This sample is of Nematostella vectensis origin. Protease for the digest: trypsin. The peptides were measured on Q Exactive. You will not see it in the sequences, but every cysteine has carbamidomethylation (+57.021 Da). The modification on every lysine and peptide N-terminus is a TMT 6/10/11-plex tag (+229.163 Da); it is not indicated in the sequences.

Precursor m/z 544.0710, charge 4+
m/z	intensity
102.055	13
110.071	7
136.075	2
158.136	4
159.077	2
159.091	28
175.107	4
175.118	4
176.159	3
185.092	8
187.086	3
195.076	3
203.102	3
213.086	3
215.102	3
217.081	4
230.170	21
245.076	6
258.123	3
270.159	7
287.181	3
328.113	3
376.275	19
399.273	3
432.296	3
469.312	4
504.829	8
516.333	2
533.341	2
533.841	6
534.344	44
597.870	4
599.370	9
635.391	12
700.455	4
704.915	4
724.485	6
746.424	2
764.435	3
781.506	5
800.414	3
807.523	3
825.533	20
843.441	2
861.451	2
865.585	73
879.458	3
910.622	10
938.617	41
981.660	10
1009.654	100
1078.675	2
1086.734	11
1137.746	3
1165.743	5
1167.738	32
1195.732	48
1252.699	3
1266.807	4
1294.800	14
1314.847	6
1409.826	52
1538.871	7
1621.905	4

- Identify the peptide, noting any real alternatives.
  1) KHTLAWVDETTGK, probability 99%

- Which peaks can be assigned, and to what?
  {"b5": 1009.654, "b8": 1409.826, "b6": 1195.732, "y3": 534.344, "b4": 938.617, "a6": 1167.738, "Imm-W": 159.091, "cleaved tag": 230.170, "b3": 825.533, "y1": 376.275, "b7": 1294.800, "Imm-E": 102.055, "y4": 635.391, "a4": 910.622, "a5": 981.660, "internal TT-H2O": 185.092, "Imm-H": 110.071, "b9": 1538.871, "internal DE": 245.076, "b2": 724.485, "b10-H2O": 1621.905, "internal DE-CO": 217.081, "a7": 1266.807, "internal TT-CO": 175.107, "internal VD": 215.102, "b3-H2O": 807.523, "y6": 879.458, "internal AW": 258.123, "y5": 764.435, "internal TT": 203.102, "y5-H2O": 746.424, "y6-H2O": 861.451, "internal TG": 159.077, "y3-H2O": 516.333}